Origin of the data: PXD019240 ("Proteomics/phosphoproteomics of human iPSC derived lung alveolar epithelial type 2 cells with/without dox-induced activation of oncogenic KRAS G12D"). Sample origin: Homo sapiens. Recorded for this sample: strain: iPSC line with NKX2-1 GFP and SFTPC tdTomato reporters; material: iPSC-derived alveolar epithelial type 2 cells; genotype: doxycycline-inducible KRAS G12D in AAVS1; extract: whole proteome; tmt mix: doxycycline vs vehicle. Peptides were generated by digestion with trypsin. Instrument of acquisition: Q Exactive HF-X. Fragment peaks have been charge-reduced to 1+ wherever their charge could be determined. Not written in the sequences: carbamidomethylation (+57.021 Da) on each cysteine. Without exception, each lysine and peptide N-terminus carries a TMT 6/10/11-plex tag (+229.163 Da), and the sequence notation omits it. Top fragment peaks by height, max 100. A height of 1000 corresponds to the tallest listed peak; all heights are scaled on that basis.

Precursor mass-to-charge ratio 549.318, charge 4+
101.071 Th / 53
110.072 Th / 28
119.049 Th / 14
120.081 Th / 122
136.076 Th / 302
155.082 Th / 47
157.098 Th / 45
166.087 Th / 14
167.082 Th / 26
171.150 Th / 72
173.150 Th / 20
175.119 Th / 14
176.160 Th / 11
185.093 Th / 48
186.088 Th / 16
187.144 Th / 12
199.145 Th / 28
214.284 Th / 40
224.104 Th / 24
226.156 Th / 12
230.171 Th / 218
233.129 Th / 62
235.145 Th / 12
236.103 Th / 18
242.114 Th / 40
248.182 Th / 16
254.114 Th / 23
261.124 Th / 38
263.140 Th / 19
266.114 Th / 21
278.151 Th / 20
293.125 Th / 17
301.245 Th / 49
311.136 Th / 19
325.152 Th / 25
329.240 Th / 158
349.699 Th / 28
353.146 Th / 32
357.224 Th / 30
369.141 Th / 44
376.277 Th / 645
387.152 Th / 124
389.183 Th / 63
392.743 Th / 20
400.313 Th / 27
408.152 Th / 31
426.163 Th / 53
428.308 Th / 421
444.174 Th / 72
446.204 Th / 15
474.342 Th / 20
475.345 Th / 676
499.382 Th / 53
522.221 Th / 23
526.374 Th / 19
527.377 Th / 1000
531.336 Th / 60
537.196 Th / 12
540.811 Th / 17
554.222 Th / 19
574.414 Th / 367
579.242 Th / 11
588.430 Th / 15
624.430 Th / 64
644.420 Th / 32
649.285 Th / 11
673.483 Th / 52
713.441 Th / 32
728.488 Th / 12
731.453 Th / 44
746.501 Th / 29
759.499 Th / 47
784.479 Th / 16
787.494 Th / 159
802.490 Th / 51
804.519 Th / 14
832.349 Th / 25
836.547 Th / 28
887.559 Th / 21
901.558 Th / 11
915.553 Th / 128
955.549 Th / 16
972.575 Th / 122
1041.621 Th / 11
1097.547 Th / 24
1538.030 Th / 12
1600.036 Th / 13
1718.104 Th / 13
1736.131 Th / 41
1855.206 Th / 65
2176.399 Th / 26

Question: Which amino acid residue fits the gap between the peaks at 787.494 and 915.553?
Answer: Gap: 128.059 | Match: glutamine (Q) | Residue mass: 128.059

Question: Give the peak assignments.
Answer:
  376.277 y1
  475.345 y2
  574.414 y3
  673.483 y4
  836.547 y5
  329.240 b1
  428.308 b2
  527.377 b3
  624.430 b4
  787.494 b5
  915.553 b6
  972.575 b7
  955.549 b7-NH3
  301.245 a1
  400.313 a2
  499.382 a3
  759.499 a5
  887.559 a6
  155.082 internal GP
  157.098 internal PS-CO
  167.082 internal PS-H2O
  171.150 internal VV-CO
  185.093 internal PS
  186.088 internal QG
  199.145 internal VV
  224.104 internal GPS-H2O
  233.129 internal PY-CO
  235.145 internal YV-CO
  242.114 internal GPS
  261.124 internal PY
  263.140 internal YV
  387.152 internal PSSD
  389.183 internal PYQ
  446.204 internal PYQG
  649.285 internal PSSDYV
  101.071 immonium Q
  136.076 immonium Y
  230.171 intact tag

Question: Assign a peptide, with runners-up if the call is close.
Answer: VVVPYQGPSSDYVVVK
Confidence: 99%
Other possibilities: nothing close

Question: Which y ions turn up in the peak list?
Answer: y1, y2, y3, y4 and y5.

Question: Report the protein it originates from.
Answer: Sortilin-related receptor (SORL1, Q92673), residues 1911 to 1926.

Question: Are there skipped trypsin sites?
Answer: The peptide contains none.